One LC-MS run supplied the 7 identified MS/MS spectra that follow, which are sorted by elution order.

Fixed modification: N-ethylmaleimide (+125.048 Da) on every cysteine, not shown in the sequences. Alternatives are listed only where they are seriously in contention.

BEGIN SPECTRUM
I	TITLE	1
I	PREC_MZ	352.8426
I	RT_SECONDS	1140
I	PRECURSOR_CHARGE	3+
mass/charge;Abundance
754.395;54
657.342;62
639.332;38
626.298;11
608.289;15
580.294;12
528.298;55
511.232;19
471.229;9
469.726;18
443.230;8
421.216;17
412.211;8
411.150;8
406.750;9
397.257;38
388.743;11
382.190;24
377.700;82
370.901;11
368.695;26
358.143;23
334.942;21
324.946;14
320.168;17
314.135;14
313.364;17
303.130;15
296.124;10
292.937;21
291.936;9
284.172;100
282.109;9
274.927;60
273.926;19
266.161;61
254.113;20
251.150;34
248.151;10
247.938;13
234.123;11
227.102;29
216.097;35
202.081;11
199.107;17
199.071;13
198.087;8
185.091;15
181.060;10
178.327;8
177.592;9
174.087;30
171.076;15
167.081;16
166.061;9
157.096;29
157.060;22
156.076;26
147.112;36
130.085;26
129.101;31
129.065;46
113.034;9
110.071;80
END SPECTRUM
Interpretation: TNSPEMIHK, 0.99
PTMs: none | Elemental formula: C44H73N13O15S
Peak annotations: Imm-H = 110.071 | y1-H2O = 129.101 | y1-NH3 = 130.085 | y1 = 147.112 | internal SP-CO = 157.096 | internal SP-H2O = 167.081 | internal NS-CO = 174.087 | internal SP = 185.091 | b2-H2O = 198.087 | b2-NH3 = 199.071 | internal PE-CO = 199.107 | internal NS = 202.081 | b2 = 216.097 | internal PE = 227.102 | internal IH = 251.150 | y2-H2O = 266.161 | y2 = 284.172 | internal SPE-H2O = 296.124 | b3 = 303.130 | internal SPE = 314.135 | y5-H2O(2+) = 320.168 | internal PEM = 358.143 | y6-H2O(2+) = 368.695 | y6(2+) = 377.700 | internal MIH = 382.190 | y3 = 397.257 | y7-H2O(2+) = 412.211 | y7(2+) = 421.216 | y8-NH3(2+) = 469.726 | internal PEMI = 471.229 | internal EMIH = 511.232 | y4 = 528.298 | internal PEMIH = 608.289 | y5-H2O = 639.332 | y5 = 657.342 | y6 = 754.395

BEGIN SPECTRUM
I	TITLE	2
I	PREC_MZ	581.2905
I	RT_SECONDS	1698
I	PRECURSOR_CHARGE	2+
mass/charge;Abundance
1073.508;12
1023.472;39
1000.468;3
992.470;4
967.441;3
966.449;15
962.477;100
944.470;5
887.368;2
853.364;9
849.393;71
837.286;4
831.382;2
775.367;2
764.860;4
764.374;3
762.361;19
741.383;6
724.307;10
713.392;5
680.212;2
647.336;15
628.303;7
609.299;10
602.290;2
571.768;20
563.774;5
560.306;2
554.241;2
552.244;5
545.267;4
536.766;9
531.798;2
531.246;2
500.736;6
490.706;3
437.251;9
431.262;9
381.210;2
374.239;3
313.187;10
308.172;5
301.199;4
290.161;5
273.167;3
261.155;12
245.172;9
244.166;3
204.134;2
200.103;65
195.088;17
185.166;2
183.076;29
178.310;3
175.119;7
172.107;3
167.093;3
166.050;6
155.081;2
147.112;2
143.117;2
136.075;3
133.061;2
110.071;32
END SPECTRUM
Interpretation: AQLSDSEGLGGK, 0.99
PTMs: none | Elemental formula: C47H80N14O20
Peak annotations: y1 = 147.112 | a2 = 172.107 | b2-NH3 = 183.076 | b2 = 200.103 | y2 = 204.134 | y3 = 261.155 | b3 = 313.187 | y4 = 374.239 | y5 = 431.262 | y11-H2O(2+) = 536.766 | y6 = 560.306 | y7 = 647.336 | y8 = 762.361 | y9-H2O = 831.382 | y9 = 849.393 | y10-H2O = 944.470 | y10 = 962.477 | y11-NH3 = 1073.508
Another precursor seems to contribute: HGLEDGDYVR, charge 2, m/z 580.77; its peaks: y1 = 175.119 | b2 = 195.088 | b3 = 308.172 | y3 = 437.251 | b5 = 552.244 | y5 = 609.299 | y7 = 853.364 | y8 = 966.449 | y9 = 1023.472

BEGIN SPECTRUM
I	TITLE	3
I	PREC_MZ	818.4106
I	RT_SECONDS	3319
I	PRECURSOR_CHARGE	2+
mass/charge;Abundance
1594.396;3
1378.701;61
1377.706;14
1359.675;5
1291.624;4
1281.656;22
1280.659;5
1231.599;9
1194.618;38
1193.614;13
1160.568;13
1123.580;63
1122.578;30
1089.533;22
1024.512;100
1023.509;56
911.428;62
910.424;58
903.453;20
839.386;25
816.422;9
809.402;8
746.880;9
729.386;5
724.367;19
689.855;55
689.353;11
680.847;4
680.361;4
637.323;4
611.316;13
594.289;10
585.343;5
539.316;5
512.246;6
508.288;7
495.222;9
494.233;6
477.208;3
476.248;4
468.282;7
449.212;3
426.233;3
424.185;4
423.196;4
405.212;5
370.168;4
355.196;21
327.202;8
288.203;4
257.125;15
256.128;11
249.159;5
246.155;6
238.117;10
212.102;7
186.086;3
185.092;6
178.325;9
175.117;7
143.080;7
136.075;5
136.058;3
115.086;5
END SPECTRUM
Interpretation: YIQAAWSSSGPAEIR, 0.90
PTMs: none | Elemental formula: C73H110N20O23
Peak annotations: Imm-Y = 136.075 | y1 = 175.117 | a2 = 249.159 | y2 = 288.203 | b3 = 405.212 | b4 = 476.248 | y5 = 585.343 | y7 = 729.386 | precursor-H2O(2+) = 809.402 | y8 = 816.422 | y9 = 903.453 | y10 = 1089.533 | y11 = 1160.568 | y12 = 1231.599 | y13 = 1359.675
Another precursor seems to contribute: AANPSAVIADSEYVAR, charge 2, m/z 817.41; its peaks: b2 = 143.080 | y2 = 246.155 | b3 = 257.125 | y4 = 508.288 | b6 = 512.246 | b7 = 611.316 | y7 = 839.386 | y8 = 910.424 | y9 = 1023.509 | y10 = 1122.578 | y11 = 1193.614 | y13 = 1377.706

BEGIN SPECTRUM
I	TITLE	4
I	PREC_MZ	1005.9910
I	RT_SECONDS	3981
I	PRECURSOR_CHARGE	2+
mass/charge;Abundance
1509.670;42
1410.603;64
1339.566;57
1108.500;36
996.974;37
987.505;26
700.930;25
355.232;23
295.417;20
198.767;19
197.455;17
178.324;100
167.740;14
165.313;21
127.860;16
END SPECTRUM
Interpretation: QLLFVASSGSGGPGGGFESEK, 0.90
PTMs: none | Elemental formula: C88H135N23O31
Peak annotations: b3 = 355.232 | precursor-H2O(2+) = 996.974 | y15 = 1339.566 | y16 = 1410.603 | y17 = 1509.670

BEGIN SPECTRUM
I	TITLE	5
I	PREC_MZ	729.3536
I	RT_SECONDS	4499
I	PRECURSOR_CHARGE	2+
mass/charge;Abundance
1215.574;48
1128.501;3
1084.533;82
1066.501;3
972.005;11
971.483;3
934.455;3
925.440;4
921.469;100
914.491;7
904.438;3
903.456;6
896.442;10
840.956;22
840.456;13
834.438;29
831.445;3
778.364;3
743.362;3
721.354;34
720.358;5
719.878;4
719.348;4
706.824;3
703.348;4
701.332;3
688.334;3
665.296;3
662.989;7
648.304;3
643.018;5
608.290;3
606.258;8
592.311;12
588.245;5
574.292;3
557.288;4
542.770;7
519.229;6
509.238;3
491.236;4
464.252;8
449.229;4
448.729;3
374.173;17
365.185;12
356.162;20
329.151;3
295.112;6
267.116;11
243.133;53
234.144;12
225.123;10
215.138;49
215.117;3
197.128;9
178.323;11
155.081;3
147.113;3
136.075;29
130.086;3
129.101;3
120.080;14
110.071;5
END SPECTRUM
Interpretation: ELMYSIEQVMSK, 0.99
PTMs: none | Elemental formula: C63H104N14O21S2
Peak annotations: y1-H2O = 129.101 | y1-NH3 = 130.086 | Imm-Y = 136.075 | y1 = 147.113 | a2 = 215.138 | b2-H2O = 225.123 | y2 = 234.144 | b2 = 243.133 | internal MY-CO = 267.116 | internal MY = 295.112 | b3-H2O = 356.162 | y3 = 365.185 | b3 = 374.173 | y4 = 464.252 | b4-H2O = 519.229 | y9(2+) = 542.770 | y5 = 592.311 | b5-H2O = 606.258 | y10(2+) = 608.290 | y6-H2O = 703.348 | b6-H2O = 719.348 | y6 = 721.354 | y7 = 834.438 | y8-H2O = 903.456 | y8-NH3 = 904.438 | y8 = 921.469 | y9 = 1084.533 | y10 = 1215.574

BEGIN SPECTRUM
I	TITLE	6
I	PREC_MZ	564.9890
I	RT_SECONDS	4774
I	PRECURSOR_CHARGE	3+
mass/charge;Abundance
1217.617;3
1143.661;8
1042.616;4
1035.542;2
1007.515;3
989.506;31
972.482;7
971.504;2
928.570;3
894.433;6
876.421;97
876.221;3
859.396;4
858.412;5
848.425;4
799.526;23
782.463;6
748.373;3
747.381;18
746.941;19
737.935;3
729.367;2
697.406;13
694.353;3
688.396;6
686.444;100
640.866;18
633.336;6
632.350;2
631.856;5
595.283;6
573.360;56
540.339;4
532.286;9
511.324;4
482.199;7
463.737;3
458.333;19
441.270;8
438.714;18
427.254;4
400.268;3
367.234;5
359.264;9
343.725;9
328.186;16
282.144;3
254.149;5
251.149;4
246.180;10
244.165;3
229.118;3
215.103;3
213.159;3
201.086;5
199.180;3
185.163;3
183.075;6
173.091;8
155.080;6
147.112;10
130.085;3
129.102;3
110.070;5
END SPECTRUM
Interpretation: EAVIHTNELLDVLVK, 0.99
PTMs: none | Elemental formula: C76H129N19O24
Peak annotations: Imm-H = 110.070 | y1-H2O = 129.102 | y1-NH3 = 130.085 | y1 = 147.112 | a2 = 173.091 | b2-H2O = 183.075 | internal VI-CO = 185.163 | b2 = 201.086 | internal VI = 213.159 | internal DV = 215.103 | internal LD = 229.118 | y2 = 246.180 | internal IH = 251.149 | b3-H2O = 282.144 | internal LDV = 328.186 | y6(2+) = 343.725 | y3 = 359.264 | y7(2+) = 400.268 | internal DVLV = 427.254 | b8-H2O(2+) = 438.714 | internal LLDV = 441.270 | y4 = 458.333 | internal HTNE = 482.199 | b5-H2O = 532.286 | y5 = 573.360 | y11-H2O(2+) = 631.856 | y11-NH3(2+) = 632.350 | b6-H2O = 633.336 | y11(2+) = 640.866 | y6 = 686.444 | y12-H2O(2+) = 688.396 | y12(2+) = 697.406 | y13-H2O(2+) = 737.935 | y13(2+) = 746.941 | b7-H2O = 747.381 | y14(2+) = 782.463 | y7 = 799.526 | b8-H2O = 876.421 | b8 = 894.433 | y8 = 928.570 | b9-H2O = 989.506 | b9 = 1007.515 | y9 = 1042.616 | y10 = 1143.661 | b11-H2O = 1217.617

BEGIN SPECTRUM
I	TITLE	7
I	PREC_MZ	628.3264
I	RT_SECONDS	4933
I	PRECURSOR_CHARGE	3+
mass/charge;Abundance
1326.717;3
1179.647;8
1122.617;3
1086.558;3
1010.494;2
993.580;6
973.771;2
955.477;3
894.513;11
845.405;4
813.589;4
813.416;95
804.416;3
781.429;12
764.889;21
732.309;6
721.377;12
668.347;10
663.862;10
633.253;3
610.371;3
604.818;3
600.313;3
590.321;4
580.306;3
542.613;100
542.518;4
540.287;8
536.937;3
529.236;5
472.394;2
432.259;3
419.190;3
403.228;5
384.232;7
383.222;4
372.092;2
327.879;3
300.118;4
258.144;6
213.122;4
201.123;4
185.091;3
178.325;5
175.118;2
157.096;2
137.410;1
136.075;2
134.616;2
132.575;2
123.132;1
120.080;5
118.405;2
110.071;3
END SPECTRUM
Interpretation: SGLPSDFGEVILQHVER, 0.99
PTMs: none | Elemental formula: C83H131N23O27
Peak annotations: Imm-H = 110.071 | Imm-F = 120.080 | internal PS-CO = 157.096 | y1 = 175.118 | internal PS = 185.091 | b3 = 258.144 | internal PSD = 300.118 | y3 = 403.228 | y4 = 540.287 | y14(3+) = 542.613 | y15(3+) = 580.306 | y10(2+) = 590.321 | internal PSDFGE = 633.253 | y11(2+) = 663.862 | y5 = 668.347 | y12(2+) = 721.377 | y13(2+) = 764.889 | y6 = 781.429 | y14-H2O(2+) = 804.416 | y14(2+) = 813.416 | y7 = 894.513 | y8 = 993.580 | y9 = 1122.617 | y10 = 1179.647 | y11 = 1326.717

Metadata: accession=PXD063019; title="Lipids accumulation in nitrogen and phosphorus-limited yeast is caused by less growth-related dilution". The study's record names Yarrowia lipolytica and Rhodotorula toruloides. Sample details: strain: IFO0880; material: cells; method: label-free data-dependent acquisition, Orbitrap Fusion Lumos. Proteins were cut into peptides with trypsin. Fragmentation used: HCD.